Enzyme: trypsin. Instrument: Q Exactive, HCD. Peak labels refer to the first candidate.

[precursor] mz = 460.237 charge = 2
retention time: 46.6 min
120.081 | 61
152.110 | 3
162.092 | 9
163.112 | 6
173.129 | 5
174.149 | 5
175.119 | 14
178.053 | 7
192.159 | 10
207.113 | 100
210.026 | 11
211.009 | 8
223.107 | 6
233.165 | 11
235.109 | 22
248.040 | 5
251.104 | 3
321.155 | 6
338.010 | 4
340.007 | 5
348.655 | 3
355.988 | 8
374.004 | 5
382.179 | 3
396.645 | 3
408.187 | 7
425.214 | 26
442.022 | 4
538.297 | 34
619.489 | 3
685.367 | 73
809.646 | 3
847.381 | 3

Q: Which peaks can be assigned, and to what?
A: y1 +R 175.119, y3 +SY 425.214, y4 +I 538.297, y5 +F 685.367, b2 +SF 235.109, b3 +F 382.179, y2-17 321.155, y3-17 408.187, a2 207.113, internal SY-28 223.107, internal SY 251.104, F immonium 120.081

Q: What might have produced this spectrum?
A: SFFISYR (prob. 90%)

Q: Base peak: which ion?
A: The ion at m/z 207.113 is a2, corresponding to the first 2 residues (SF), charge 1+, minus CO.

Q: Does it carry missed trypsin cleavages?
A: No.

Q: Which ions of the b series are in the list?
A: b2 and b3.

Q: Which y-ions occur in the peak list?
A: y1, y3, y4 and y5.